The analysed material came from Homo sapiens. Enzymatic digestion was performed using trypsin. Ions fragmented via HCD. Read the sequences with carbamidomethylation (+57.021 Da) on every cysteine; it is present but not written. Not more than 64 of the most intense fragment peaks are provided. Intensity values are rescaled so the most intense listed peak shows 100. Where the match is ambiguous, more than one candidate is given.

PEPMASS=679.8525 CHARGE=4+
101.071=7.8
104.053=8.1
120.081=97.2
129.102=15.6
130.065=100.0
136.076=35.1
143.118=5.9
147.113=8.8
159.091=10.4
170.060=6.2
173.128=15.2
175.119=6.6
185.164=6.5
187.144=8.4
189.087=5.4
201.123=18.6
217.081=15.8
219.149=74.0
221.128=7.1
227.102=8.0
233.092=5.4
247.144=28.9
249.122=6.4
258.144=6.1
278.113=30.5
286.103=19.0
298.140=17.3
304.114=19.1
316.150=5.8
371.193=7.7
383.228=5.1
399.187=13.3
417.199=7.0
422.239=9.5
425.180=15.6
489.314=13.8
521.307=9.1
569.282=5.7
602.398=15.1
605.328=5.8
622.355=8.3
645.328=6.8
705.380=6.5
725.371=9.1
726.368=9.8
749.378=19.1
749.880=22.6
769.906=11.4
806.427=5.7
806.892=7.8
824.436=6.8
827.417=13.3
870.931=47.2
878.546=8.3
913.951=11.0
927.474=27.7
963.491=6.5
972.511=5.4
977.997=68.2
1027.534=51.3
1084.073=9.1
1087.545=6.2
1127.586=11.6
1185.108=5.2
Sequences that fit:
1. VFTDSIVTLSDEMREDYLLSVRK: 0.99
Elemental formula: C119H194N30O40S | Matched intensity: 64% | Backbone bonds with an ion: 15 of 22 | Protein: Dynein axonemal heavy chain 7 (DNAH7, Q8WXX0) | Protein's organism: Homo sapiens | Order not fixed by the main ion series: V1-F2, M13-D16, Y17-L18, S20-R22
Labelled peaks:
101.071=7.8 unknown
104.053=8.1 immonium M
120.081=97.2 immonium F
129.102=15.6 y1-H2O
130.065=100.0 unknown
136.076=35.1 immonium Y
143.118=5.9 unknown
147.113=8.8 y1
159.091=10.4 unknown
170.060=6.2 unknown
173.128=15.2 int(SI-CO)
175.119=6.6 unknown
185.164=6.5 unknown
187.144=8.4 unknown
189.087=5.4 int(TD-CO)
201.123=18.6 int(SI)
217.081=15.8 int(TD)
219.149=74.0 a2
221.128=7.1 int(FT-CO)
227.102=8.0 unknown
233.092=5.4 unknown
247.144=28.9 b2
249.122=6.4 int(FT)
258.144=6.1 unknown
278.113=30.5 unknown
286.103=19.0 int(TDS-H2O)
298.140=17.3 int(DSI-H2O)
304.114=19.1 int(TDS)
316.150=5.8 int(DSI)
371.193=7.7 unknown
383.228=5.1 unknown
399.187=13.3 unknown
417.199=7.0 int(TDSI)
422.239=9.5 unknown
425.180=15.6 unknown
489.314=13.8 y4
521.307=9.1 unknown
569.282=5.7 unknown
602.398=15.1 y5
605.328=5.8 unknown
622.355=8.3 unknown
645.328=6.8 b6-H2O
705.380=6.5 y11++
725.371=9.1 unknown
726.368=9.8 unknown
749.378=19.1 unknown
749.880=22.6 unknown
769.906=11.4 y12++
806.427=5.7 unknown
806.892=7.8 unknown
824.436=6.8 unknown
827.417=13.3 y13++
870.931=47.2 y14++
878.546=8.3 y7
913.951=11.0 unknown
927.474=27.7 y15++
963.491=6.5 unknown
972.511=5.4 unknown
977.997=68.2 y16++
1027.534=51.3 y17++
1084.073=9.1 y18++
1087.545=6.2 unknown
1127.586=11.6 y19++
1185.108=5.2 y20++
Likely co-fragmented peptide: YNFLPEALDFVGVHQER, 3+, precursor 678.67. Ions: y1 175.119, b2 278.113, b3 425.180, y4 569.282, y6 725.371, y7 824.436